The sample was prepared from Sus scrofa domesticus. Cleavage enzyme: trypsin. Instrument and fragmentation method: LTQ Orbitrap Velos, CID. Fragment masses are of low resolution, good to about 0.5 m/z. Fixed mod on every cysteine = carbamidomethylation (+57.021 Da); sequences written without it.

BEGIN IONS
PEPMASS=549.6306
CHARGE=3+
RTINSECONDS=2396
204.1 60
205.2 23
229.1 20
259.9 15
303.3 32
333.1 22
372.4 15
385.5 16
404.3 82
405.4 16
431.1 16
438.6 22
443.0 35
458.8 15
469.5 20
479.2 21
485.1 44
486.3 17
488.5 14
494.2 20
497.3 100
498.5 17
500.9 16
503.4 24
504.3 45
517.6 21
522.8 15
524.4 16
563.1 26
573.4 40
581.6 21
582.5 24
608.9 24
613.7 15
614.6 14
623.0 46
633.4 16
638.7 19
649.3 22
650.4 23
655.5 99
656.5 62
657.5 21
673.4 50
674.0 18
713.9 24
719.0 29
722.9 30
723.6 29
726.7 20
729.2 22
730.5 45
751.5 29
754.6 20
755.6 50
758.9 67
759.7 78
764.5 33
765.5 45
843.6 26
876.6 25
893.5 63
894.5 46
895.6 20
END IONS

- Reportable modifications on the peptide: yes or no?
  Reportable modification: yes; oxidation on M10.

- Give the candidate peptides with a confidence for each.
  KDQIGLVENM(ox)VTVGK
Chance of being right: 99%

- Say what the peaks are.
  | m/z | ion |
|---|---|
| 204.1 | y2 |
| 303.3 | y3 |
| 372.4 | b3 |
| 404.3 | y4 |
| 405.4 | y4 13C |
| 497.3 | y9(2+) |
| 503.4 | y5 |
| 524.4 | b5-H2O |
| 638.7 | y12(2+) |
| 650.4 | y6 |
| 655.5 | b6 |
| 754.6 | b7 |
| 764.5 | y7 |
| 893.5 | y8 |
| 894.5 | y8 13C |

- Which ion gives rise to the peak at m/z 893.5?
  What appears at m/z 893.5 is y8, namely the last 8 residues (ENMVTVGK), charge 1+.

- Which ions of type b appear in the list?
  b3, b6 and b7.